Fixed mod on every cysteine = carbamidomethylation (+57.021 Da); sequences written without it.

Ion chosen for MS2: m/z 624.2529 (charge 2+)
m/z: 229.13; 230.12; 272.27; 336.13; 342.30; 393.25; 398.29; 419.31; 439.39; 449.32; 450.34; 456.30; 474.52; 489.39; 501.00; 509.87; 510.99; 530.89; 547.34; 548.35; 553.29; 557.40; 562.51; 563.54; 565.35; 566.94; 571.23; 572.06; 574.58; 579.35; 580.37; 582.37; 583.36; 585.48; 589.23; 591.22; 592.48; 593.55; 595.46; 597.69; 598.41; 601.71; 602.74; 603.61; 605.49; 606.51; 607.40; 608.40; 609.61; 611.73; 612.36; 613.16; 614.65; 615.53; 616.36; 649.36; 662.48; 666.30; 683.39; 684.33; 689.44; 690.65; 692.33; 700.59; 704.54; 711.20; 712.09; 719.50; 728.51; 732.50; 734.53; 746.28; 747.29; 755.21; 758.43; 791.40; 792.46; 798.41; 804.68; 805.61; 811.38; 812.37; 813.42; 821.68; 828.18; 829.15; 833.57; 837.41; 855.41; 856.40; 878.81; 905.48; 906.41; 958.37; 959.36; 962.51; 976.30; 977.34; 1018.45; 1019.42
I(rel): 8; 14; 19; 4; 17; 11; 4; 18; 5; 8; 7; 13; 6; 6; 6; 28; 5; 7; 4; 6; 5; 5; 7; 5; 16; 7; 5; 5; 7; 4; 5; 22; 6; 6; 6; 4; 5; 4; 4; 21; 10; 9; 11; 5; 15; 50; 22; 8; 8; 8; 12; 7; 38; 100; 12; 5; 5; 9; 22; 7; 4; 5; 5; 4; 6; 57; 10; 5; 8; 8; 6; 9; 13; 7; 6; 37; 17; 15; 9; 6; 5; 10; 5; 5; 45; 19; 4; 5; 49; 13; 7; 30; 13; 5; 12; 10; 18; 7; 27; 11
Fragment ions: 615.53 is precursor-H2O 2+; 855.41 is y7; 509.87 is y8 2+; 1018.45 is y8; 683.39 is y5; 582.37 is y4; 272.27 is y2; 419.31 is y3; 976.30 is b8; 342.30 is y5 2+; 565.35 is b5 or y4-NH3; 798.41 is y6; 230.12 is b2; 856.40 is y7 M+1; 959.36 is b8-NH3; 1019.42 is y8 M+1; 393.25 is b3; 812.37 is b7-NH3; 666.30 is b6; 684.33 is y5 M+1; 977.34 is b8 M+1; 583.36 is y4 M+1; 811.38 is b7-H2O; 958.37 is b8-H2O; 649.36 is b6-NH3; 813.42 is b7-NH3 M+1; 837.41 is y7-H2O
Peptide matches:
* DNYGDTYM(ox)PR: 0.99
Precursor error: -1.0 ppm; Precursor neutral mass: 1246.491 Da

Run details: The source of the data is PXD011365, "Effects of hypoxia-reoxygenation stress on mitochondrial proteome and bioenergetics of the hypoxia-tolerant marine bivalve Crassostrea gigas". Sample source (organism): Magallana gigas. Experimental condition: material: gill mitochondria; extract: phosphoprotein-enriched mitochondrial proteins. The digest was prepared with trypsin. Fragment tolerance: 0.5 m/z.